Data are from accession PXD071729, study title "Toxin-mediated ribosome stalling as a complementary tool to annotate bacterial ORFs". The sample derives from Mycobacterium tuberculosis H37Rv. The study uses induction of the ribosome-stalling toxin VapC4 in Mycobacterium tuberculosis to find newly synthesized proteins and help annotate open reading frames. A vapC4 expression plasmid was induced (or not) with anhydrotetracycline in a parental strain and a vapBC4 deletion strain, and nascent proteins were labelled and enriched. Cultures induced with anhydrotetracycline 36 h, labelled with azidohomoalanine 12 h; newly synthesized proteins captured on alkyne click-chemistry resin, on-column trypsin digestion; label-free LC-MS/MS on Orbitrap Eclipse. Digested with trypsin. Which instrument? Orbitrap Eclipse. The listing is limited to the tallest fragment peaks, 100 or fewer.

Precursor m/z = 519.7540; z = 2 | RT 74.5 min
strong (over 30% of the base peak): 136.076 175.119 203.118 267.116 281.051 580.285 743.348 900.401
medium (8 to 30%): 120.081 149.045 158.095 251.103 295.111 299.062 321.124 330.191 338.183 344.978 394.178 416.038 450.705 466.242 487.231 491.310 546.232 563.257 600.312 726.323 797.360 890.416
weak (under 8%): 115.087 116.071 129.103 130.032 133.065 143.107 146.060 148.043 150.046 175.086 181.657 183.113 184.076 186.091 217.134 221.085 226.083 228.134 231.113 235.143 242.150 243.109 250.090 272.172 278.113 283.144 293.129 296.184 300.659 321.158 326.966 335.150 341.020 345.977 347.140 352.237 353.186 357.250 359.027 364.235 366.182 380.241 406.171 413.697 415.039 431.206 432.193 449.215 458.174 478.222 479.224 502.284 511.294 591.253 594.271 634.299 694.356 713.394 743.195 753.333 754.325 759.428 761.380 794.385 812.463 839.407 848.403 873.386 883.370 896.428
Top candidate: AAVYLADC(+57.02)R
Conf.: 0.85
Other contenders: n/a
Modifications: carbamidomethylation on C8
Theoretical neutral mass: 1037.4964 Da
Precursor mass error: -2.9 ppm
Matched intensity: 10%
Bonds covered: 5 of 8
Protein match: DNA polymerase III subunit alpha (dnaE1, P9WNT7)
Location: 824-832
Taxon: Mycobacterium tuberculosis
Fragment annotation:
mz,ion
136.076,imm. Y
175.119,y1
158.095,y1-NH3
797.360,y6
335.150,y2
634.299,y5
242.150,b3
115.087,a2
896.428,y7
Probably mixed in: M(+15.99)FYNQYR (2+), giving b2 295.111, y2 338.183, b3 458.174, y3 466.242, y4 580.285, y5 743.348, y6 890.416